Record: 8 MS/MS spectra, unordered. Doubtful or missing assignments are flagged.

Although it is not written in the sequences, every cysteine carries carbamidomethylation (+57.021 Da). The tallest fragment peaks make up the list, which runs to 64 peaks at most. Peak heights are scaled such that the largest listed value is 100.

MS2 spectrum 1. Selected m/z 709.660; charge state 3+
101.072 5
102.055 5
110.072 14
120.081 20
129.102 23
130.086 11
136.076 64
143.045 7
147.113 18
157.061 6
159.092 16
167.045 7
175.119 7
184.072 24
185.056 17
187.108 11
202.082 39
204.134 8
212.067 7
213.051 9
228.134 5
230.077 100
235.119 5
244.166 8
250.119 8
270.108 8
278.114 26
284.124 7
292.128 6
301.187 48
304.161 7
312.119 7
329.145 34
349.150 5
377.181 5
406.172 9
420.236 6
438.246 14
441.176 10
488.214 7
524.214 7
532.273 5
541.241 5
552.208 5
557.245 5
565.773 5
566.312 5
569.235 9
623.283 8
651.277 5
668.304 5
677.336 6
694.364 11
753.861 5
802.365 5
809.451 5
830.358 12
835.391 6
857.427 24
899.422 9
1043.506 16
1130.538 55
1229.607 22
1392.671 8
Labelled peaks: 101.072 -> imm(Q), 102.055 -> a1, 110.072 -> imm(H), 129.102 -> y1-H2O, 130.086 -> y1-NH3, 136.076 -> imm(Y), 147.113 -> y1, 159.092 -> imm(W), 187.108 -> y2-NH3, 204.134 -> y2, 235.119 -> HP internal, 250.119 -> YN-CO internal, 278.114 -> YN internal, 292.128 -> YQ internal, 301.187 -> y3, 329.145 -> DVGG internal, 377.181 -> NYV internal, 420.236 -> y4-H2O, 438.246 -> y4, 441.176 -> YNY internal, 557.245 -> YQQH internal, 565.773 -> y9^2, 677.336 -> y6-NH3, 694.364 -> y6, 753.861 -> y12^2, 835.391 -> y13^2, 857.427 -> y7, 1043.506 -> y8, 1130.538 -> y9, 1229.607 -> y10, 1392.671 -> y11
Rank 1: (+42.01)-SDVGGYNYVSWYQQHPGK
Conf.: high, 99%
Alternatives: none close
Chemical formula: C97H131N25O30

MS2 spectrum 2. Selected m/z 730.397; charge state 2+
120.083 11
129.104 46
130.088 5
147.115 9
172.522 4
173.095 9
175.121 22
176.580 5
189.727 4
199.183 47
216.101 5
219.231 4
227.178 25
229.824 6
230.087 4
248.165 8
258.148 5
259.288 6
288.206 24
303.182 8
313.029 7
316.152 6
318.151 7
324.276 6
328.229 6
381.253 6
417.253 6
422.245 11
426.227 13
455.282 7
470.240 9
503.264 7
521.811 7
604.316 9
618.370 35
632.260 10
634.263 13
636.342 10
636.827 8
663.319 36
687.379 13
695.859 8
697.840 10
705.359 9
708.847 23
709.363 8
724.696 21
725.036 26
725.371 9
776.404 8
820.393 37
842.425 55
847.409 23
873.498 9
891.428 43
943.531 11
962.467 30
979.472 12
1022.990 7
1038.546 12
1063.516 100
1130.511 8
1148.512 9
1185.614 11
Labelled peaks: 175.121 -> y1, 303.182 -> y2, 328.229 -> LIT internal, 503.264 -> y4, 604.316 -> y5, 636.342 -> y12-H2O^2, 636.827 -> y12-NH3^2, 705.359 -> y6, 820.393 -> y7, 891.428 -> y8, 962.467 -> y9, 1063.516 -> y10
Rank 1: (+42.01)-KLITAADTTAEQR
Conf.: high, 98%
Alternatives: none close
Chemical formula: C61H106N18O23
From protein: DNA methyltransferase 1-associated protein 1 (DMAP1, Q9NPF5)
Residues: 270-282

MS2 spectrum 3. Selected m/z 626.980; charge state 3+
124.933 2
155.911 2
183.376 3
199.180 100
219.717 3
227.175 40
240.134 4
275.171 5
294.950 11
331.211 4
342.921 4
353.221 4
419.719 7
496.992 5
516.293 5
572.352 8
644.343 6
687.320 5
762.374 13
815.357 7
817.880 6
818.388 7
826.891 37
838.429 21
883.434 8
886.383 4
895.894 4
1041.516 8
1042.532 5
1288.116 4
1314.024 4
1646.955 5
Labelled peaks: 199.180 -> a2, 227.175 -> b2, 419.719 -> y7^2, 516.293 -> y4, 644.343 -> y5, 762.374 -> y13^2, 817.880 -> y14-H2O^2, 818.388 -> y14-NH3^2, 826.891 -> y14^2, 838.429 -> y7, 883.434 -> y15^2, 1041.516 -> b9
Rank 1: LLETTDRPDGHQNNLR
Conf.: medium, 80%
Alternatives: none close

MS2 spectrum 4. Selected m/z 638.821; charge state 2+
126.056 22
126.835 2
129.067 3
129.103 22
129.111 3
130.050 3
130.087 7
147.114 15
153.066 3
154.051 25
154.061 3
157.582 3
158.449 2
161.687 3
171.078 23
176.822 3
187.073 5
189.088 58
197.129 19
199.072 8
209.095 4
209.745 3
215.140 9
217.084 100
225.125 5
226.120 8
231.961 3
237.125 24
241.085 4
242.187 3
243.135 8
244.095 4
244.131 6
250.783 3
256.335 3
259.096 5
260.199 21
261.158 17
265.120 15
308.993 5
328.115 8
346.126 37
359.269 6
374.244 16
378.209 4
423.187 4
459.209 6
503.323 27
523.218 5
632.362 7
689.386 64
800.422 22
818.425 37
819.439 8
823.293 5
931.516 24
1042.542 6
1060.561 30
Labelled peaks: 129.103 -> y1-H2O, 130.087 -> y1-NH3, 147.114 -> y1, 187.073 -> EG internal, 189.088 -> a2, 199.072 -> b2-H2O, 215.140 -> EL-CO internal, 217.084 -> b2, 225.125 -> EL-H2O internal, 226.120 -> GSV-H2O internal, 241.085 -> EE-H2O internal, 242.187 -> y2-H2O, 243.135 -> EL internal, 244.095 -> GEG internal, 244.131 -> GSV internal, 259.096 -> EE internal, 260.199 -> y2, 328.115 -> b3-H2O, 346.126 -> b3, 359.269 -> y3, 459.209 -> b4, 503.323 -> y5, 632.362 -> y6, 689.386 -> y7, 800.422 -> y8-H2O, 818.425 -> y8, 931.516 -> y9, 1042.542 -> y10-H2O, 1060.561 -> y10
Rank 1: SEELEGEGSVLK
Conf.: high, 99%
Alternatives: none close
Chemical formula: C53H89N13O23
From protein: Grainyhead-like protein 1 homolog (GRHL1, Q9NZI5)
Residues: 493-504

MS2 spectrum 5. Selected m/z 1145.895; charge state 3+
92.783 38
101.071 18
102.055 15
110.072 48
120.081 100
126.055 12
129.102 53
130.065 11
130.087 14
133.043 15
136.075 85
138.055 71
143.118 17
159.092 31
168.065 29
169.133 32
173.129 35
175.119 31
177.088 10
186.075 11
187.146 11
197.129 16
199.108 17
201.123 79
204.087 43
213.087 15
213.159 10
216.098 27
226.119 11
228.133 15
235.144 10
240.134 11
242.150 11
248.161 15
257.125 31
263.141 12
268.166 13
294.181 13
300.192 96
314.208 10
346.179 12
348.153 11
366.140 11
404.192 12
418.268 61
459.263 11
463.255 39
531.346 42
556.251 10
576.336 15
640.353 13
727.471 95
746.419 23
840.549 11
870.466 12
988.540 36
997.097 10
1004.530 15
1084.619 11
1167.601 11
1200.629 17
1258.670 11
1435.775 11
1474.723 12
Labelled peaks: 101.071 -> imm(Q), 102.055 -> imm(E), 120.081 -> imm(F), 129.102 -> y1-H2O, 130.087 -> y1-NH3, 133.043 -> imm(C(cam)), 136.075 -> imm(Y), 159.092 -> imm(W), 169.133 -> PV-CO internal, 173.129 -> a2, 197.129 -> PV internal, 199.108 -> PT internal, 201.123 -> b2, 213.159 -> LV internal, 216.098 -> QS internal, 235.144 -> VY-CO internal, 242.150 -> IQ internal, 248.161 -> y2, 263.141 -> VY internal, 300.192 -> b3, 418.268 -> y4, 463.255 -> b4, 531.346 -> y5, 576.336 -> b5, 727.471 -> y7, 840.549 -> y8, 1084.619 -> y10, 1258.670 -> y12
Rank 1: SLVYLPTIQSCWNYGFSCSSDELPVLGLTK selected as M+1
Conf.: medium, 80%
Alternatives: SLVYLPTIQSCWN(+0.98)YGFSCSSDELPVLGLTK (very low, 5%)
The extra dalton could be deamidation or an isotope peak.
From protein: Galectin-3-binding protein (LGALS3BP, Q08380)
Residues: 479-508

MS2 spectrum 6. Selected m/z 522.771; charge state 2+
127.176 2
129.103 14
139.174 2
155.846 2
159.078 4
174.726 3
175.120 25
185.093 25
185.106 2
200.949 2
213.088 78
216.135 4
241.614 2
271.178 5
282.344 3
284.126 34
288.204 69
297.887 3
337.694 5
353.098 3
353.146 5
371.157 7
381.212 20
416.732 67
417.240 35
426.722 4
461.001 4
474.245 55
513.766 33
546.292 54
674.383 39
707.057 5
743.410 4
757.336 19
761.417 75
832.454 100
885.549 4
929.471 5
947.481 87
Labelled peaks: 159.078 -> AS internal, 175.120 -> y1, 185.093 -> a2, 213.088 -> b2, 216.135 -> SK internal, 241.614 -> b5-NH3^2, 271.178 -> y2-NH3, 284.126 -> b3, 288.204 -> y2, 337.694 -> y5^2, 353.146 -> b4-H2O, 371.157 -> b4, 381.212 -> y6^2, 416.732 -> y7^2, 417.240 -> y3, 474.245 -> y8^2, 513.766 -> precursor-H2O^2, 546.292 -> y4, 674.383 -> y5, 743.410 -> y6-H2O, 757.336 -> b7, 761.417 -> y6, 832.454 -> y7, 929.471 -> y8-H2O, 947.481 -> y8
Rank 1: PDASKEELR
Conf.: high, 99%
Alternatives: none close
Chemical formula: C43H73N13O17
From protein: Coiled-coil domain-containing protein 183 (CCDC183, Q5T5S1)
Residues: 135-143

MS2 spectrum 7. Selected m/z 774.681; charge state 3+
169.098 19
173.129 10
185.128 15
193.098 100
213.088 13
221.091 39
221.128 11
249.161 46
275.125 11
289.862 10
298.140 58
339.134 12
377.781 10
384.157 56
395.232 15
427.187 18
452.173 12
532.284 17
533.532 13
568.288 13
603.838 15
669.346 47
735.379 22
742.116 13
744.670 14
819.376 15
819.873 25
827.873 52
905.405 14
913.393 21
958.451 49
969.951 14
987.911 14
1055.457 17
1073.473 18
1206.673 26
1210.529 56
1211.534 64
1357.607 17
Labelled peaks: 169.098 -> PA internal, 193.098 -> a2, 221.091 -> b2, 275.125 -> HH internal, 298.140 -> PAE internal, 384.157 -> b3, 395.232 -> y3, 532.284 -> y4, 669.346 -> y5, 819.376 -> b8-NH3, 827.873 -> y14^2, 913.393 -> y16^2, 958.451 -> y8, 969.951 -> y17^2, 1055.457 -> y9-H2O, 1073.473 -> y9, 1210.529 -> y10, 1211.534 -> y10 iso1, 1357.607 -> y11
Rank 1: GYYLGNPAEFHDSSDHHTFK
Conf.: high, 99%
Alternatives: none close
Chemical formula: C105H140N28O33
From protein: Reticulocalbin-1 (RCN1, Q15293)
Residues: 146-165

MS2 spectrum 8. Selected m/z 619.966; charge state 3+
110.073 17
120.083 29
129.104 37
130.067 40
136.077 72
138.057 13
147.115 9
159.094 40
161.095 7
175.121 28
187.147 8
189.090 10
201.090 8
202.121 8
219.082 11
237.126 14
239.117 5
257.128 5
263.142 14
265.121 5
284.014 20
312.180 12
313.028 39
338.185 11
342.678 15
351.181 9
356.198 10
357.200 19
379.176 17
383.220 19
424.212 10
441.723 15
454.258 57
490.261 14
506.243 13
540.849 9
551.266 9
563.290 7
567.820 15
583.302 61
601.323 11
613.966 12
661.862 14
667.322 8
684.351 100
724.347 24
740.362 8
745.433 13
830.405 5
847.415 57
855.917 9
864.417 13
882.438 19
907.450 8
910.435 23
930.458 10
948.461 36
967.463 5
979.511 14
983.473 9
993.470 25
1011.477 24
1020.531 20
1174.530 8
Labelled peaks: 110.073 -> imm(H), 120.083 -> imm(F), 136.077 -> imm(Y), 159.094 -> imm(W), 175.121 -> y1, 201.090 -> EA internal, 237.126 -> TY-CO internal, 265.121 -> TY internal, 312.180 -> y2, 342.678 -> y6^2, 351.181 -> a4, 379.176 -> b4, 383.220 -> y3, 424.212 -> y7^2, 454.258 -> y4, 506.243 -> b9^2, 583.302 -> y5, 613.966 -> precursor-H2O^3, 667.322 -> y6-NH3, 684.351 -> y6, 724.347 -> b7, 740.362 -> y12^2, 847.415 -> y7, 882.438 -> a8, 910.435 -> b8, 930.458 -> y8-H2O, 948.461 -> y8, 993.470 -> b9-H2O, 1011.477 -> b9, 1174.530 -> b10
Rank 1: GPSHPTFWTYTEAAHR
Conf.: high, 99%
Alternatives: none close
Chemical formula: C85H116N24O24
From protein: Helicase SRCAP (SRCAP, Q6ZRS2)
Residues: 1942-1957

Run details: The biological material was derived from Homo sapiens. MS/MS fragmentation: HCD.